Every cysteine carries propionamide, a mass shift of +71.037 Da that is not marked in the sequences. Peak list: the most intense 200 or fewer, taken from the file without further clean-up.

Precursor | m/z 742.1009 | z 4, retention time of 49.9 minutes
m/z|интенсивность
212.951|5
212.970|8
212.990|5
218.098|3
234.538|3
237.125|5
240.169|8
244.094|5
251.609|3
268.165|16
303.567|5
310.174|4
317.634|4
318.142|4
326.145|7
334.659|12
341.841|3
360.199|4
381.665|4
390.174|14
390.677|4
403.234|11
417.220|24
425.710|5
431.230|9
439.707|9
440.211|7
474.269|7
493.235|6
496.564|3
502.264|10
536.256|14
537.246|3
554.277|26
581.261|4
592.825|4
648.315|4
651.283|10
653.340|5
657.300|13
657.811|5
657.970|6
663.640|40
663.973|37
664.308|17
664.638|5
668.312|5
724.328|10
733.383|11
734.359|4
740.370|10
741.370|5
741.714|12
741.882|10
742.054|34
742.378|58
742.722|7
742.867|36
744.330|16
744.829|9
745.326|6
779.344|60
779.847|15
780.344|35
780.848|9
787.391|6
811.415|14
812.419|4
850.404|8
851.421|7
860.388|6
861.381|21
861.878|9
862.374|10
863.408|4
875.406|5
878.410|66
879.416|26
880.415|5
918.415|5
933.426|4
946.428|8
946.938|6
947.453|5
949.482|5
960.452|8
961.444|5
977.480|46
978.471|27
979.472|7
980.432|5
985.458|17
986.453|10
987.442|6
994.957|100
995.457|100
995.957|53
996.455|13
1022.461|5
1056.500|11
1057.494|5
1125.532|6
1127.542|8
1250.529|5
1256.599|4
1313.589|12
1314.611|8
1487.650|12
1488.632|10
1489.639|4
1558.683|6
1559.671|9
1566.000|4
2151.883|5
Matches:
1. HVNGQDQVVPGLYACGEAACASVHGANR - 99%
Chemical formula: C123H193N41O41S2 | Explained intensity: 68% | Cleavages seen: 20 of 27 | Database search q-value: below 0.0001 | Species: Bos taurus | Measured neutral mass: 2964.374 Da
Peak assignments:
| m/z | ion |
|---|---|
| 360.199 | y3 |
| 417.220 | y4 |
| 554.277 | y5 |
| 653.340 | y6 |
| 740.370 | y7 |
| 811.415 | y8 |
| 985.458 | y9 |
| 493.235 | y9^2 |
| 1056.500 | y10 |
| 1127.542 | y11 |
| 1256.599 | y12 |
| 1313.589 | y13 |
| 657.300 | y13^2 |
| 1487.650 | y14 |
| 744.330 | y14^2 |
| 1558.683 | y15 |
| 861.381 | y16^2 |
| 946.428 | y18^2 |
| 994.957 | y19^2 |
| 663.640 | y19^3 |
| 536.256 | b5 |
| 651.283 | b6 |
| 326.145 | b6^2 |
| 779.344 | b7 |
| 390.174 | b7^2 |
| 878.410 | b8 |
| 439.707 | b8^2 |
| 977.480 | b9 |
| 850.404 | b24^3 |
| 537.246 | y5-17 |
| 317.634 | b6-17^2 |
| 381.665 | b7-17^2 |
| 860.388 | b8-18 |
| 960.452 | b9-17 |
| 949.482 | a9 |
| 244.094 | internal-QD |
| 268.165 | internal-PGL |
| 431.230 | internal-PGLY |
| 502.264 | internal-PGLYA |
| 390.677 | b7^2 13C |
| 440.211 | b8^2 13C |
| 663.973 | y19^3 13C |
| 664.308 | y19^3 13C2 |
| 664.638 | y19^3 13C3 |
| 741.370 | y7 13C |
| 744.829 | y14^2 13C |
| 745.326 | y14^2 13C2 |
| 780.344 | b7 13C |
| 812.419 | y8 13C |
| 861.878 | y16^2 13C |
| 862.374 | y16^2 13C2 |
| 879.416 | b8 13C |
| 880.415 | b8 13C2 |
| 946.938 | y18^2 13C |
| 995.457 | y19^2 13C |
| 995.957 | y19^2 13C2 |
| 996.455 | y19^2 13C3 |

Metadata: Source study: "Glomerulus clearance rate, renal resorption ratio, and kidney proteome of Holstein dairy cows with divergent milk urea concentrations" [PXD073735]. Source organism: Bos taurus. Sample details: strain: German Holstein; material: kidney cortex and medulla; medium: total mixed ration, 15% crude protein. Enzymatic digestion was performed using trypsin. Instrument of acquisition: Q Exactive HF.